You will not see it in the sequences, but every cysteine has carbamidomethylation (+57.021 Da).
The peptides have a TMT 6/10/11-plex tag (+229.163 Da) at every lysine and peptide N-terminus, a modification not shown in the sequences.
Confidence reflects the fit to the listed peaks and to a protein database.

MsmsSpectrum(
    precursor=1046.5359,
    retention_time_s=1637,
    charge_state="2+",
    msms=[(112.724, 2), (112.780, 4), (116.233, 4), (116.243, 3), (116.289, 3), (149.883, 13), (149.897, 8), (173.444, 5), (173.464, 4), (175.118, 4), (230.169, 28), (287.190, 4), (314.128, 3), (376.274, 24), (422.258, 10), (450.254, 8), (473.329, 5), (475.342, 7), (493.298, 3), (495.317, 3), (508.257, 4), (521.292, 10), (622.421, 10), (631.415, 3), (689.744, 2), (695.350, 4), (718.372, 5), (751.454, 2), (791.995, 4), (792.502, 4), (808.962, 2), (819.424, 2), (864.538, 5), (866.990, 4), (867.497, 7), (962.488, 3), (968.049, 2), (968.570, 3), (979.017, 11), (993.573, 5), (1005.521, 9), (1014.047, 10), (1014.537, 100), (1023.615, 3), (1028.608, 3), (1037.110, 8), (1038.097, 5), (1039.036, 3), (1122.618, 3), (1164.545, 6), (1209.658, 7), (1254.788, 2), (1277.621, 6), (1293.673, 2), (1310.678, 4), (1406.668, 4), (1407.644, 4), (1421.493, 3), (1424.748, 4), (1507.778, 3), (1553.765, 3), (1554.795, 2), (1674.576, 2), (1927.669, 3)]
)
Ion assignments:
230.17 → whole tag
287.19 → b(1)
376.27 → y(1)
422.26 → a(2)
450.25 → b(2)
475.34 → y(2)
493.30 → a(3)
521.29 → b(3)
622.42 → y(3)
718.37 → b(5)-CH4SO
751.45 → y(4)
819.42 → b(6)-CH4SO
864.54 → y(5)
993.57 → y(6)
1014.54 → precursor-CH4SO++
1122.62 → y(7)
1209.66 → y(8)
1277.62 → b(10)-CH4SO
1293.67 → y(9)-NH3
1406.67 → b(11)-CH4SO
1424.75 → y(10)
1507.78 → y(11)-CH4SO
1553.77 → y(11)-H2O
Putative IDs:
1) GYAM[+15.9949]NTSEELEFVK (99%)
Modifications: oxidation on M4
Chemical formula: C87[13C]8H148N18[15N]2O30S
Share of listed intensity explained: 59%
Cleavages seen: 12 of 13
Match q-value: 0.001
Measured neutral mass: 2091.057 Da

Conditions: The origin of the sample is Arabidopsis thaliana. Experimental condition: material: seedling. The peptides come from proteins digested with trypsin. MS2 spectra: HCD, acquired on Q Exactive.